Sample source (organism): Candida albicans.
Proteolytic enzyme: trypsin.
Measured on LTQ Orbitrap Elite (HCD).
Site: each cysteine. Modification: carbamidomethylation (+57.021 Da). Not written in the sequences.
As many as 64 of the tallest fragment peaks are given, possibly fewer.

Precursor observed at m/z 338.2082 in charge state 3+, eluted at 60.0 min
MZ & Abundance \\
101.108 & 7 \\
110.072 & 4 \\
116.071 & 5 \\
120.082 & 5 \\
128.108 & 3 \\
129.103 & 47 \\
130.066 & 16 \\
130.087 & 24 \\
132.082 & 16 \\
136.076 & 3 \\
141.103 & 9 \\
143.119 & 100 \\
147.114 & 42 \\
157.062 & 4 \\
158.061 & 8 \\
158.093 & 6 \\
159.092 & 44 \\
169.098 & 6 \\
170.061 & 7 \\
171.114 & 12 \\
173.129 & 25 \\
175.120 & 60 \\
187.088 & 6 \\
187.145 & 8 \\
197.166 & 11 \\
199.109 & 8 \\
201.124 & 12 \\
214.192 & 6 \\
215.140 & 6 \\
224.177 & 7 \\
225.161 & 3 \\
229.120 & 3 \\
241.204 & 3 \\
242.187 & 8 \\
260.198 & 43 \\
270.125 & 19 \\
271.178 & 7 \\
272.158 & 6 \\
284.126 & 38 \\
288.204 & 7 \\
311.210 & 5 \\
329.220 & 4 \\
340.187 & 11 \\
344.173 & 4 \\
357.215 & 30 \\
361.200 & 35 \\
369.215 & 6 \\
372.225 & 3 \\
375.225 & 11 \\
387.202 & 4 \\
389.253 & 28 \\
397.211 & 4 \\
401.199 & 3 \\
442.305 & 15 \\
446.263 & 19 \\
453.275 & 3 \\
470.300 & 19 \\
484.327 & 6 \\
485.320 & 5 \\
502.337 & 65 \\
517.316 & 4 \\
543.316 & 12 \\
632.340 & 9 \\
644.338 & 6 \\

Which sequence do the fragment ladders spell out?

For precursor m/z 338.2082 and charge 3+: neutral mass 1011.603 Da.

y ladder from the C-terminus, baseline water + proton = 19.018:
y1 147.114: +128.096 = K
y2 260.198: +113.084 = L/I
y3 375.225: +115.027 = D
y4 446.263: +71.038 = A
y5 543.316: +97.053 = P
Gap between the last y ion and the whole peptide (MH+): 469.29 = an open gap

b series, reading in from the N-terminus, initial value a proton (1.007):
b2 242.187: +241.180 = perhaps K + L/I (order unknown)
b3 357.215: +115.028 = D
b4 470.300: +113.085 = L/I

From these steps alone: (241.180 Da)DLPADLK. Leu and Ile weigh the same, so both are written L.

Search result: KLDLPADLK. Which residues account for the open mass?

Gap 241.180 -> KL (241.179)
The peptide's calculated mass is 1011.596 Da.

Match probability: 99%
Fragment matches:
ion	m/z
y1 +K	147.11
y2 +L	260.20
y3 +D	375.23
y4 +A	446.26
y5 +P	543.32
b2 +KL	242.19
b3 +D	357.22
b4 +L	470.30
y1-H2O	129.10
y1-NH3	130.09
b2-H2O	224.18
b2-NH3	225.16
b3-NH3	340.19
b4-NH3	453.28
a1	101.11
a2	214.19
a3	329.22
a4	442.31
internal-PAD	284.13
internal-DLPA	397.21